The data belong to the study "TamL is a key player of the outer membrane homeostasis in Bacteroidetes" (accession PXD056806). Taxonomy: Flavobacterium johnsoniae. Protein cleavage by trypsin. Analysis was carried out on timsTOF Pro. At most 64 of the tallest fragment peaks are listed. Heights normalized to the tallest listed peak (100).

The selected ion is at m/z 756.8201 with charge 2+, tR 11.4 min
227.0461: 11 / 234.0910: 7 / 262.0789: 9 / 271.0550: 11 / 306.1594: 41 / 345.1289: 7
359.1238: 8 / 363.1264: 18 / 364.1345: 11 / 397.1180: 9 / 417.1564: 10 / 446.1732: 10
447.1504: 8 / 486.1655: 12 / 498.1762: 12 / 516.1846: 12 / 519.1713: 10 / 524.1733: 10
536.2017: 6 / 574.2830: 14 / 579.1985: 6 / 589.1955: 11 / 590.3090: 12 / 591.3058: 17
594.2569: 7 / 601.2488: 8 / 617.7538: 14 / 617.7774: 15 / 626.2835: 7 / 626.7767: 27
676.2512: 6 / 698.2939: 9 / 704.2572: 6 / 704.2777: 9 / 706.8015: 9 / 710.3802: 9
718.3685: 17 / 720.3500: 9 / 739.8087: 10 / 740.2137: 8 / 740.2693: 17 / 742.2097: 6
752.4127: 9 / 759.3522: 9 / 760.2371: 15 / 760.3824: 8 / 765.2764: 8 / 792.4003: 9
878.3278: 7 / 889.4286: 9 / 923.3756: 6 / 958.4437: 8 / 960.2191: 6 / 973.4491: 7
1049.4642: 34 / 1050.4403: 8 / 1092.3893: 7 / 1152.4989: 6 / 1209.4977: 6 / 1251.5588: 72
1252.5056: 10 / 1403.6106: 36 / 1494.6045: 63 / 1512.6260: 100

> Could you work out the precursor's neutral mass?
Using (m/z − 1.00728) × 2, the mass is 1511.626 Da.

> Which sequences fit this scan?
TC(+57.02)TTC(+57.02)NGQGQVMR (confidence 99%)

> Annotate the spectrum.
234.0910 -> a2+ | 306.1594 -> y2+ | 446.1732 -> b4-H2O+ | 590.3090 -> y5+ | 626.2835 -> y11++ | 718.3685 -> y6+ | 889.4286 -> y8+ | 1049.4642 -> y9+ | 1251.5588 -> y11+

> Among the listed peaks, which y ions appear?
y2, y5, y6, y8, y9 and y11.

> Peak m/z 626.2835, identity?
m/z 626.2835, ion y11++, the last 11 residues (TTCNGQGQVMR), charge 2+.